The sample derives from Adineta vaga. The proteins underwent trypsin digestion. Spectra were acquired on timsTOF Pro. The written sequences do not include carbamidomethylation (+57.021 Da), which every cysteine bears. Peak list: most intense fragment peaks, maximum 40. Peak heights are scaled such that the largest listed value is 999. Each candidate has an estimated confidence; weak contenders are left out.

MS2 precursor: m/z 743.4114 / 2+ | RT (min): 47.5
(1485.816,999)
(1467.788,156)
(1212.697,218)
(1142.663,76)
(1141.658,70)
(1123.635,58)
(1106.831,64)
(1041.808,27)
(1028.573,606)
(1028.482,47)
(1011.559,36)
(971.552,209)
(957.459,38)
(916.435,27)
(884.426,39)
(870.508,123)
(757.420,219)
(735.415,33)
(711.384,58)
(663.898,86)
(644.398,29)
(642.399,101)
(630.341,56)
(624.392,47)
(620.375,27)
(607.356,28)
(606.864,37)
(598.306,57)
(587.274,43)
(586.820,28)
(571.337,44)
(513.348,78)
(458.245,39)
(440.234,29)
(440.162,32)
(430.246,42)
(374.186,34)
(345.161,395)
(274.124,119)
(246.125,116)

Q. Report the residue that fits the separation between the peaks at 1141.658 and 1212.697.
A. Between the peaks lies a gap of 71.039, matching alanine (A), for which the residue mass is 71.037.

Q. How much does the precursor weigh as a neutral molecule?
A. Applying (m/z − 1.00728) × 2 yields 1484.808 Da.

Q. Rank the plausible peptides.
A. CLALGTIDEPLRK
ID confidence: 99%

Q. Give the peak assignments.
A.
  513.348 y4+
  642.399 y5+ +E
  757.420 y6+ +D
  870.508 y7+ +I
  971.552 y8+ +T
  1028.573 y9+ +G
  1141.658 y10+ +L
  571.337 y10++
  1212.697 y11+ +A
  274.124 b2+ +CL
  345.161 b3+ +A
  458.245 b4+ +L
  624.392 y5-H2O+
  1011.559 y9-NH3+
  1123.635 y10-H2O+
  440.234 b4-H2O+
  598.306 b6-H2O+
  711.384 b7-H2O+
  246.125 a2+
  430.246 a4+
  1485.816 p+
  1142.663 y10+ isotope

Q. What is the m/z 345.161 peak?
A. At m/z 345.161: b3+, corresponding to the first 3 residues (CLA), charge 1+.

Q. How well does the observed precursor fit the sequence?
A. With a calculated m/z of 743.4083, the error comes to +4.1 ppm.

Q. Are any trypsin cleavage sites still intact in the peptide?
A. missed=1; after R12.

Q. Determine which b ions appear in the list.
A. b2, b3 and b4.